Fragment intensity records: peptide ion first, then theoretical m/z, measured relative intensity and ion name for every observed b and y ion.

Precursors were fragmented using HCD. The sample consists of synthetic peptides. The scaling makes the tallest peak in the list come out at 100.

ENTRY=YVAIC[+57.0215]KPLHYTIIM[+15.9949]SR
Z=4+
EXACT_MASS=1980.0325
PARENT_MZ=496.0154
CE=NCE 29
[573.970,100] b14^3;
[573.641,99] y14^3;
[767.897,60] y12^2;
[736.402,43] y6;
[623.834,35] y10^2;
[606.664,35] y15^3;
[522.270,33] y4;
[263.139,31] b2;
[409.186,28] y3;
[635.354,26] y5;
[687.882,21] y11^2;
[899.466,19] y7;
[549.962,16] y13^3;
[334.176,14] b3;
[512.267,13] y12^3;
[824.439,13] y13^2;
[518.766,13] y8^2;
[541.794,7] b9^2;
[673.850,7] b11^2;
[262.151,7] y2;
[416.225,7] y10^3;
[450.236,6] y7^2;
[1246.661,6] y10;
[261.639,5] y4^2;
[860.452,5] b14^2;
[730.392,4] b12^2;
[859.958,4] y14^2;
[175.119,3] y1;
[623.326,3] b10^2;
[447.260,3] b4;
[458.924,3] y11^3;
[1036.524,2] y8;
[318.181,2] y5^2;
[415.886,2] b10^3;
[575.308,1] y9^2;
[449.569,1] b11^3;
[945.523,1] b8
//

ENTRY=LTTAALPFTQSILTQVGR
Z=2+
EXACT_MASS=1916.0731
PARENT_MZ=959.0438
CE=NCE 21
[1346.743,100] y12;
[571.345,40] b6;
[458.261,21] b5;
[673.875,15] y12^2;
[730.417,12] y13^2;
[560.315,8] y5;
[1459.827,8] y13;
[673.399,7] y6;
[459.267,6] y4;
[232.140,6] y2;
[1458.820,5] b14
//

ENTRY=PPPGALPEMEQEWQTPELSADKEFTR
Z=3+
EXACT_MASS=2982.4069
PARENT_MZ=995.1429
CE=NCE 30
[1292.648,100] y11;
[533.308,65] b6;
[646.828,56] y11^2;
[1276.588,39] b12;
[953.469,33] y8;
[680.373,31] y5;
[1393.696,28] y12;
[1019.487,18] b10;
[759.404,18] b8;
[697.352,18] y12^2;
[890.444,16] b9;
[1066.553,16] y9;
[866.437,12] y7;
[195.113,10] b2;
[420.224,10] b5;
[1147.545,10] b11;
[795.400,10] y6;
[423.235,9] y3;
[1195.595,9] y10;
[175.119,9] y1;
[552.278,8] y4;
[1226.060,8] y20^2;
[533.780,8] y9^2;
[1521.754,7] y13;
[1462.667,5] b13;
[761.381,4] y13^2;
[477.238,4] y8^2;
[854.420,4] y14^2;
[349.187,4] b4;
[598.301,2] y10^2;
[276.167,2] y2
//

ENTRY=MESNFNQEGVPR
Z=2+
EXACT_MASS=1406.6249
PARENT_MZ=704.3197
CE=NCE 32
[1147.549,100] y10;
[272.172,98] y2;
[799.406,68] y7;
[261.090,53] b2;
[428.262,45] y4;
[946.474,42] y8;
[685.363,33] y6;
[557.304,30] y5;
[1060.517,29] y9;
[348.122,14] b3;
[175.119,13] y1;
[1276.592,13] y11;
[609.234,6] b5;
[371.240,6] y3;
[462.165,4] b4
//

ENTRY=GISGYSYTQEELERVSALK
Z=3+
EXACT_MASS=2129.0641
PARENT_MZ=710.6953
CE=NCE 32
[980.487,100] y17^2;
[826.928,96] y14^2;
[171.113,45] b2;
[701.880,40] y12^2;
[936.971,36] y16^2;
[783.412,36] y13^2;
[908.460,25] y15^2;
[147.113,23] y1;
[260.197,15] y2;
[1044.605,13] y9;
[1173.647,13] y10;
[258.145,12] b3;
[418.266,11] y4;
[1402.754,11] y12;
[673.436,9] y6;
[915.562,9] y8;
[1301.706,8] y11;
[802.478,8] y7;
[331.234,8] y3;
[651.357,7] y11^2;
[517.334,4] y5;
[315.166,4] b4;
[587.327,3] y10^2;
[522.806,1] y9^2;
[478.230,1] b5
//

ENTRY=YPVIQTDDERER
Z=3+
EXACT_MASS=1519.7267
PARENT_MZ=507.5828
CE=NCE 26
[630.813,100] y10^2;
[679.339,74] y11^2;
[581.278,64] y9^2;
[295.156,29] y4^2;
[524.736,20] y8^2;
[261.123,13] b2;
[932.436,7] b8;
[352.670,6] y5^2;
[360.192,5] b3;
[460.707,5] y7^2;
[473.276,3] b4;
[175.119,2] y1;
[817.409,1] b7;
[589.305,1] y4;
[230.635,1] y3^2;
[460.263,1] y3;
[410.183,1] y6^2;
[673.815,1] b11^2;
[704.332,1] y5;
[601.334,1] b5;
[920.407,1] y7
//

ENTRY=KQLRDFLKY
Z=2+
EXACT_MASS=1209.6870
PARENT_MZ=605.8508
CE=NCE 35
[901.525,100] b7;
[515.314,35] b8^2;
[310.176,35] y2;
[788.441,25] b6;
[182.081,19] y1;
[641.373,18] b5;
[954.541,14] y7;
[1082.599,12] y8;
[451.266,11] b7^2;
[1029.620,9] b8;
[394.724,8] b6^2;
[526.346,5] b4;
[321.190,4] b5^2;
[841.457,3] y6;
[257.161,3] b2;
[570.329,2] y4;
[423.260,2] y3
//